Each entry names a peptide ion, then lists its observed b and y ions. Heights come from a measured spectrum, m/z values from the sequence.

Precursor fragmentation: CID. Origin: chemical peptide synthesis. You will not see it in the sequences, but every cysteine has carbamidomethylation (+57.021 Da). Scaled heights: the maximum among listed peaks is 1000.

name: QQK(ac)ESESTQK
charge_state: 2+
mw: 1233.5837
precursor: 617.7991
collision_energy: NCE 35
x: [257.124, 275.171, 376.219, 386.677, 404.688, 427.230, 463.251, 489.741, 553.770, 556.273, 592.294, 643.305, 679.326, 772.347, 808.368, 859.379, 960.427, 978.474, 1088.485, 1106.532]
height: [80, 70, 80, 20, 30, 100, 590, 260, 190, 60, 300, 20, 1000, 20, 570, 100, 30, 200, 20, 10]
ion: ["b2", "y2", "y3", "b6++", "y7++", "b3", "y4", "y8++", "y9++", "b4", "y5", "b5", "y6", "b6", "y7", "b7", "b8", "y8", "b9", "y9"]

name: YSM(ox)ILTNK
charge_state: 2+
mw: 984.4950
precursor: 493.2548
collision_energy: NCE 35
x: [147.113, 251.103, 261.156, 362.203, 368.207, 398.138, 411.723, 475.287, 511.222, 588.372, 624.306, 725.354, 735.407, 822.439, 839.397]
height: [42, 292, 229, 750, 250, 292, 83, 979, 229, 792, 354, 458, 1000, 479, 62]
ion: ["y1", "b2", "y2", "y3", "y6++", "b3", "y7++", "y4", "b4", "y5", "b5", "b6", "y6", "y7", "b7"]

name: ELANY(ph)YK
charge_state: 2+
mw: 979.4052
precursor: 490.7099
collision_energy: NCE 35
x: [147.113, 243.134, 310.176, 314.171, 334.128, 369.647, 426.189, 428.214, 553.206, 667.249, 671.244, 738.286, 834.307, 851.370]
height: [90, 100, 660, 40, 30, 940, 80, 30, 740, 1000, 30, 500, 130, 70]
ion: ["y1", "b2", "y2", "b3", "y4++", "y5++", "y6++", "b4", "y3", "y4", "b5", "y5", "b6", "y6"]

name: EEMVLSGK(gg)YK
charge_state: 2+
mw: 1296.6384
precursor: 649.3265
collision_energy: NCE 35
x: [259.092, 310.176, 390.133, 454.764, 489.201, 520.284, 552.314, 576.274, 584.805, 602.285, 609.336, 689.317, 696.367, 809.452, 908.520, 988.477, 1039.560, 1151.540]
height: [80, 60, 110, 10, 100, 120, 50, 20, 40, 100, 410, 50, 930, 1000, 220, 30, 120, 40]
ion: ["b2", "y2", "b3", "y7++", "b4", "y8++", "y3", "b9++", "y9++", "b5", "y4", "b6", "y5", "y6", "y7", "b8", "y8", "b9"]

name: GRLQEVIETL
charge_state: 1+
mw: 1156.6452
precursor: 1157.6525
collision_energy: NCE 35
x: [455.272, 584.315, 683.383, 796.468, 831.446, 925.510, 1026.558, 1100.631]
height: [46, 276, 92, 126, 11, 1000, 172, 23]
ion: ["b4", "b5", "b6", "b7", "y7", "b8", "b9", "y9"]

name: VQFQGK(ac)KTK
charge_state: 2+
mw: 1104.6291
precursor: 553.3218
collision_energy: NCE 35
x: [228.134, 248.160, 375.203, 376.255, 429.745, 439.758, 480.269, 503.261, 503.788, 546.361, 603.382, 730.388, 731.441, 858.483, 878.509, 959.531]
height: [290, 60, 80, 60, 10, 250, 20, 50, 240, 40, 280, 60, 180, 50, 1000, 120]
ion: ["b2", "y2", "b3", "y3", "b7++", "y7++", "b8++", "b4", "y8++", "y4", "y5", "b6", "y6", "b7", "y7", "b8"]

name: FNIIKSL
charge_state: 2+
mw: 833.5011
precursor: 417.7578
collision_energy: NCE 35
x: [132.102, 219.134, 262.119, 287.202, 308.694, 344.224, 347.229, 352.211, 375.203, 460.313, 488.287, 573.397, 616.382, 687.440, 703.414]
height: [40, 120, 890, 40, 20, 50, 350, 50, 410, 790, 140, 1000, 50, 110, 60]
ion: ["y1", "y2", "b2", "y5++", "b5++", "y6++", "y3", "b6++", "b3", "y4", "b4", "y5", "b5", "y6", "b6"]

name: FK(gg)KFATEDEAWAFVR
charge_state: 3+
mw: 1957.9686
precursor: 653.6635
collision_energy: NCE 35
x: [211.132, 246.650, 259.658, 274.187, 333.192, 339.690, 368.711, 375.208, 390.214, 419.235, 421.256, 439.730, 483.756, 492.293, 497.243, 518.309, 541.269, 561.764, 605.791, 612.288, 641.309, 647.807, 665.377, 678.372, 721.341, 734.349, 736.414, 749.409, 769.867, 785.388, 837.462, 843.402, 878.452, 892.936, 906.457, 966.504, 993.479, 1081.531, 1122.521, 1210.574, 1281.611]
height: [10, 20, 10, 50, 20, 60, 20, 60, 160, 20, 440, 40, 90, 880, 30, 70, 640, 120, 310, 140, 890, 20, 40, 1000, 60, 690, 180, 540, 440, 270, 160, 210, 240, 200, 50, 60, 210, 20, 50, 30, 80]
ion: ["y3++", "y4++", "b3++", "y2", "b4++", "y5++", "b5++", "y6++", "b2", "b6++", "y3", "y7++", "b7++", "y4", "y8++", "b3", "b8++", "y9++", "b9++", "y10++", "b10++", "y11++", "b4", "y5", "y12++", "b11++", "b5", "y6", "b12++", "y13++", "b6", "b13++", "y7", "b14++", "y14++", "b7", "y8", "b8", "y9", "b9", "b10"]

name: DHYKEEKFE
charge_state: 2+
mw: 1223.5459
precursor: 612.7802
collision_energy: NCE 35
x: [253.093, 295.129, 405.206, 416.156, 423.224, 465.719, 486.737, 539.254, 544.251, 552.266, 555.267, 673.294, 681.309, 802.337, 809.404, 930.432, 972.467, 1077.500]
height: [260, 150, 10, 160, 70, 140, 30, 580, 40, 90, 1000, 30, 90, 100, 220, 170, 350, 30]
ion: ["b2", "y2", "y6++", "b3", "y3", "b7++", "y7++", "b8++", "b4", "y4", "y8++", "b5", "y5", "b6", "y6", "b7", "y7", "b8"]

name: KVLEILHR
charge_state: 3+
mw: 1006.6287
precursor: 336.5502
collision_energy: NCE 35
x: [156.593, 171.131, 175.119, 213.135, 228.171, 235.652, 269.677, 292.194, 312.178, 341.255, 390.740, 417.266, 425.262, 440.274, 470.297, 538.346, 583.381, 667.389, 696.465]
height: [120, 10, 100, 250, 30, 20, 300, 40, 710, 10, 550, 60, 340, 1000, 230, 90, 230, 70, 10]
ion: ["y2++", "b3++", "y1", "y3++", "b2", "b4++", "y4++", "b5++", "y2", "b3", "y6++", "b7++", "y3", "y7++", "b4", "y4", "b5", "y5", "b6"]

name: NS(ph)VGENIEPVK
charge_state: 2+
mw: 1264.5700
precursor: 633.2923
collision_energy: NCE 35
x: [246.181, 282.049, 343.234, 381.117, 438.138, 443.237, 472.277, 492.772, 567.181, 576.271, 585.361, 681.224, 699.404, 794.308, 828.446, 885.468, 923.351, 984.536, 1119.472]
height: [10, 40, 360, 20, 20, 20, 270, 20, 130, 160, 1000, 20, 150, 60, 50, 470, 90, 80, 60]
ion: ["y2", "b2", "y3", "b3", "b4", "y8++", "y4", "y9++", "b5", "y10++", "y5", "b6", "y6", "b7", "y7", "y8", "b8", "y9", "b10"]

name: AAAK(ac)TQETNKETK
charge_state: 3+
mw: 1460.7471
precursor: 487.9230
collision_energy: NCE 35
x: [143.081, 214.119, 248.160, 360.698, 384.224, 479.235, 539.772, 607.804, 613.330, 624.825, 658.328, 660.344, 695.862]
height: [30, 30, 80, 10, 60, 20, 330, 80, 10, 290, 20, 1000, 160]
ion: ["b2", "b3", "y2", "y6++", "b4", "b9++", "y9++", "b11++", "b6", "y10++", "b12++", "y11++", "y12++"]

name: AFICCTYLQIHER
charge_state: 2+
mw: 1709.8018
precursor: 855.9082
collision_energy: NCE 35
x: [304.162, 332.197, 398.227, 441.220, 479.759, 492.228, 554.305, 610.298, 652.258, 682.363, 690.313, 704.331, 746.855, 753.306, 768.852, 795.447, 820.390, 916.369, 958.510, 1029.453, 1059.558, 1157.512, 1219.589, 1270.596, 1379.620, 1407.655, 1492.703, 1536.697]
height: [171, 71, 43, 400, 86, 214, 414, 386, 186, 771, 771, 100, 1000, 43, 286, 729, 700, 143, 529, 157, 600, 129, 743, 243, 443, 300, 71, 143]
ion: ["y2", "b3", "y6++", "y3", "y7++", "b4", "y4", "y9++", "b5", "y5", "y10++", "b11++", "y11++", "b6", "b12++", "y6", "y12++", "b7", "y7", "b8", "y8", "b9", "y9", "b10", "y10", "b11", "y11", "b12"]